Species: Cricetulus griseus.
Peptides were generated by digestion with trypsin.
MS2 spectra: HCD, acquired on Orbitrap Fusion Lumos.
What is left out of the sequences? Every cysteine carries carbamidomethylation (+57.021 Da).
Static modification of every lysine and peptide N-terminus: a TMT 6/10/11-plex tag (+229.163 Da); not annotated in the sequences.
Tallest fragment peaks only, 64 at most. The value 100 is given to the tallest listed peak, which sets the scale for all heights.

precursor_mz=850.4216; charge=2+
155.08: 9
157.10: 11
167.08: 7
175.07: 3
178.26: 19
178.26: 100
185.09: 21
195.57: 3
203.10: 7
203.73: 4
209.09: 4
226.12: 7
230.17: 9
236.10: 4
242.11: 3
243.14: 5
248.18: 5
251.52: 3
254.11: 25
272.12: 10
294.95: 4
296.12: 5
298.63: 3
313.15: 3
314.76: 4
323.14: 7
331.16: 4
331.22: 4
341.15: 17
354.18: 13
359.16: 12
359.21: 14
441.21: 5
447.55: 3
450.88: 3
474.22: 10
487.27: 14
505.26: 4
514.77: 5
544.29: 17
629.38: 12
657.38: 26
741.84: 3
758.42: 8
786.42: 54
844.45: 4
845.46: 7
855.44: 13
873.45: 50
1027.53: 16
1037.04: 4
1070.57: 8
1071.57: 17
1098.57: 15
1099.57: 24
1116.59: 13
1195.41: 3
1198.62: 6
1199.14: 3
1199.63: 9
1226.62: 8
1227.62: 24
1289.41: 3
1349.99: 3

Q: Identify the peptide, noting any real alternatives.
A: EQGLESPGAQPSSSP (high, 99%)

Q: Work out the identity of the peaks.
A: y2-H2O (185.09), y2 (203.10), PGA internal (226.12), tag ion (230.17), SPG internal (242.11), y3-H2O (272.12), QPS internal (313.15), a1 (331.22), PGAQ internal (354.18), y4-H2O (359.16), b1 (359.21), y5 (474.22), b2 (487.27), b3 (544.29), a4 (629.38), b4 (657.38), a5 (758.42), b5 (786.42), a6 (845.46), b6-H2O (855.44), b6 (873.45), b8 (1027.53), a9 (1070.57), b9 (1098.57), a10 (1198.62), b10 (1226.62)